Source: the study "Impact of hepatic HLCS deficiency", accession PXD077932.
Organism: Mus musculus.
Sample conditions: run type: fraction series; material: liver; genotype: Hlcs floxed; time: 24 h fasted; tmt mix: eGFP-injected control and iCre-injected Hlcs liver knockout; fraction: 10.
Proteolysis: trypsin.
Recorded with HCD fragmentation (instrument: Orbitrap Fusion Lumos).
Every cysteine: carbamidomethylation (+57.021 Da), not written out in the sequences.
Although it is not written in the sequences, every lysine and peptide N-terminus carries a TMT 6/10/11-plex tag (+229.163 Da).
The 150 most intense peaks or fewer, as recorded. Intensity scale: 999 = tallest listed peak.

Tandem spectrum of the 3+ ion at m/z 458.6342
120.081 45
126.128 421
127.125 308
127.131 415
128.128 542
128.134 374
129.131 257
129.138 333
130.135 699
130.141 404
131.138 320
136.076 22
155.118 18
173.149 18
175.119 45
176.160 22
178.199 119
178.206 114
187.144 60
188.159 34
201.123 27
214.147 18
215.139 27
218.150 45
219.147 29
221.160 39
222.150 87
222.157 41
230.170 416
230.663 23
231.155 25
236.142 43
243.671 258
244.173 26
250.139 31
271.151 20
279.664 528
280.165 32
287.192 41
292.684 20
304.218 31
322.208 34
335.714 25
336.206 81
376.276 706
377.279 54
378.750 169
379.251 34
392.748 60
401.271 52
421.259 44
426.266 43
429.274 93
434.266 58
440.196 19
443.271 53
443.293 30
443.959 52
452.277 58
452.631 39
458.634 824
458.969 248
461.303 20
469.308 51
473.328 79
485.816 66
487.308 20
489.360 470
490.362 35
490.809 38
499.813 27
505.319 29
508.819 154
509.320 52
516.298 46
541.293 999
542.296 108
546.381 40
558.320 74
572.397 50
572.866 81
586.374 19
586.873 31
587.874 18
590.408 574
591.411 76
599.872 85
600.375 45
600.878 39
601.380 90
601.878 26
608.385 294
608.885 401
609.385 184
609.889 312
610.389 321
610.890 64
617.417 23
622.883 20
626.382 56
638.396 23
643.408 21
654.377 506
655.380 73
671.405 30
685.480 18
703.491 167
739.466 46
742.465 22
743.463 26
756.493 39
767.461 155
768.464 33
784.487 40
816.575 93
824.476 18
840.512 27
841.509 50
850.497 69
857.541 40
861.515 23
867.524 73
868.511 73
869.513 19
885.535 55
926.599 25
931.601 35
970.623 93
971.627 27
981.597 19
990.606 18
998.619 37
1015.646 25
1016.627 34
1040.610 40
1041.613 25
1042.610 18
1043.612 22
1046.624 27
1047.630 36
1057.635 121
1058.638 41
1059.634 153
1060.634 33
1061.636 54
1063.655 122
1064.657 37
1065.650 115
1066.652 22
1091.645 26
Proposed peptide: GRDLLTLK - high, 99%
Elemental formula: C56[13C]8H114N14[15N]2O16 | Monoisotopic mass: 1372.8808 Da | From protein: Ornithine transcarbamylase, mitochondrial (Otc, P11725) | Species: Mus musculus | Measured neutral mass: 1372.881 Da | Order not fixed by the main ion series: none
Marked peaks: tag reporter (126.13); tag reporter (127.13); tag reporter (127.13); tag reporter (128.13); tag reporter (128.13); tag reporter (129.13); tag reporter (129.14); tag reporter (130.14); tag reporter (130.14); tag reporter (131.14); LT-CO internal (187.14); LT internal (215.14); b2^2 (222.15); intact tag (230.17); b3-NH3^2 (271.15); b3^2 (279.66); b3^2+i (280.17); b1 (287.19); b4^2 (336.21); y1 (376.28); y1+i (377.28); b5^2 (392.75); b2-NH3 (426.27); b6-H2O^2 (434.27); b6^2 (443.27); b2 (443.29); p-H2O^3 (452.63); p^3 (458.63); p^3+i (458.97); y2 (489.36); y2+i (490.36); b7-H2O^2 (490.81); b7^2 (499.81); b3-NH3 (541.29); b3-NH3+i (542.30); b3 (558.32); y3-H2O (572.40); y3 (590.41); y3+i (591.41); a4 (643.41); b4-NH3 (654.38); b4-NH3+i (655.38); b4 (671.41); y4-H2O (685.48); y4 (703.49); a5 (756.49); b5-NH3 (767.46); b5-NH3+i (768.46); b5 (784.49); y5 (816.58); a6 (857.54); b6-H2O (867.52); b6-NH3 (868.51); b6-NH3+i (869.51); b6 (885.54); y6 (931.60); a7 (970.62); a7+i (971.63); b7-NH3 (981.60); b7 (998.62)